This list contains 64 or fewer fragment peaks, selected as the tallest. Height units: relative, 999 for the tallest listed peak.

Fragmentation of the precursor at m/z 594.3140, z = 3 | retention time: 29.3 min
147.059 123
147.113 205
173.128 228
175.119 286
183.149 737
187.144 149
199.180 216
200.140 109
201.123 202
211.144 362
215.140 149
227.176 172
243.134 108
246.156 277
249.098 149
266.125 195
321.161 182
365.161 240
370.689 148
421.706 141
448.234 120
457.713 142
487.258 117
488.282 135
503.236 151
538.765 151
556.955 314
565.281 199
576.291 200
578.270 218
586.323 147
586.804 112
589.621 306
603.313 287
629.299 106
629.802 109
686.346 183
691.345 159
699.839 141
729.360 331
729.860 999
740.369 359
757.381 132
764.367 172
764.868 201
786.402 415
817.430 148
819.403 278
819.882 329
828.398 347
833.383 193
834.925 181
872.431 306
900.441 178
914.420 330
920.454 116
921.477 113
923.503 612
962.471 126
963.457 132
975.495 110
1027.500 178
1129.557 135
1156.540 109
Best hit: IPISLETQAHIQEC(pam)K
Conf.: high
Other possibilities: nothing close
Formula: C77H129N21O25S | Monoisotopic mass: 1779.9189 Da | Explained intensity: 19% | Bond coverage: 8 of 14 | Taxon: Homo sapiens | Precursor neutral mass: 1779.920 Da | Residues the ladder does not order: I1-P2, S4-L5, E6-T7, Q8-A9, I11-E13
Peak assignments:
y1 147.113
y2 321.161
y5 691.345
y6 828.398
y8 1027.500
y10(2+) 629.299
y12(2+) 729.360
b2 211.144
a2 183.149
y10(2+)+i 629.802

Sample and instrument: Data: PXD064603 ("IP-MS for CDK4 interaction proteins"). The sample derives from Homo sapiens. The sample: strain: HEK-293T; material: cells; genotype: Flag empty vector; treatment: anti-Flag immunoprecipitation; time: 48 h after transfection; extract: Flag M2-agarose pull-down, SDS-PAGE. Protein cleavage by trypsin. Fragmentation by HCD; spectra measured on Orbitrap Fusion Lumos.